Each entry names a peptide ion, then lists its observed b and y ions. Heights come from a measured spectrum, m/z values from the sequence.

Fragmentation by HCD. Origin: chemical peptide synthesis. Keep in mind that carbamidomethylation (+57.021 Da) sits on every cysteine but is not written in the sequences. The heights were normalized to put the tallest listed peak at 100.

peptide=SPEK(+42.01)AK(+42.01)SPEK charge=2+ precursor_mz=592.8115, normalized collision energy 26
mz 147.113 intens 12 = y1 | mz 185.092 intens 21 = b2 | mz 314.135 intens 16 = b3 | mz 373.208 intens 29 = y3 | mz 436.248 intens 3 = y7^2+ | mz 460.240 intens 41 = y4 | mz 484.240 intens 30 = b4 | mz 500.769 intens 17 = y8^2+
mz 549.295 intens 100 = y9^2+ | mz 555.277 intens 19 = b5 | mz 630.346 intens 39 = y5 | mz 701.383 intens 81 = y6 | mz 725.383 intens 19 = b6 | mz 812.415 intens 12 = b7 | mz 871.488 intens 44 = y7 | mz 1000.531 intens 35 = y8
mz 1038.510 intens 7 = b9

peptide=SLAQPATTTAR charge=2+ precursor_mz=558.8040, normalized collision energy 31
mz 175.119 intens 2 = y1 | mz 201.123 intens 30 = b2 | mz 272.160 intens 10 = b3 | mz 347.204 intens 2 = y3 | mz 359.198 intens 10 = y7^2+ | mz 400.219 intens 3 = b4 | mz 448.251 intens 4 = y4 | mz 549.299 intens 4 = y5
mz 620.336 intens 5 = y6 | mz 717.389 intens 100 = y7 | mz 845.448 intens 8 = y8 | mz 916.485 intens 12 = y9

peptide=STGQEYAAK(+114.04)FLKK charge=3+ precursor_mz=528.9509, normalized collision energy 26
mz 147.113 intens 2 = y1 | mz 189.087 intens 13 = b2 | mz 275.208 intens 1 = y2 | mz 460.290 intens 2 = y7^2+ | mz 535.360 intens 2 = y4 | mz 541.821 intens 4 = y8^2+ | mz 606.343 intens 10 = y9^2+ | mz 670.372 intens 7 = y10^2+
mz 698.883 intens 100 = y11^2+ | mz 749.407 intens 9 = y12^2+ | mz 777.498 intens 1 = y5 | mz 848.535 intens 2 = y6 | mz 919.572 intens 2 = y7 | mz 1082.636 intens 2 = y8 | mz 1211.678 intens 1 = y9

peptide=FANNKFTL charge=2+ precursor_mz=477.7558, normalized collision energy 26
mz 132.102 intens 39 = y1 | mz 219.113 intens 65 = b2 | mz 233.150 intens 32 = y2 | mz 333.156 intens 8 = b3 | mz 361.685 intens 5 = b6^2+ | mz 412.208 intens 19 = b7^2+ | mz 508.313 intens 13 = y4 | mz 575.294 intens 18 = b5
mz 622.356 intens 13 = y5 | mz 722.362 intens 23 = b6 | mz 736.399 intens 100 = y6 | mz 807.436 intens 49 = y7 | mz 823.410 intens 32 = b7

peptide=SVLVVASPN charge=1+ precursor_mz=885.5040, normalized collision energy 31
mz 187.108 intens 17 = b2 | mz 230.114 intens 76 = y2 | mz 300.192 intens 100 = b3 | mz 317.146 intens 33 = y3 | mz 399.260 intens 90 = b4 | mz 487.251 intens 4 = y5 | mz 498.329 intens 27 = b5 | mz 569.366 intens 13 = b6
mz 656.398 intens 6 = b7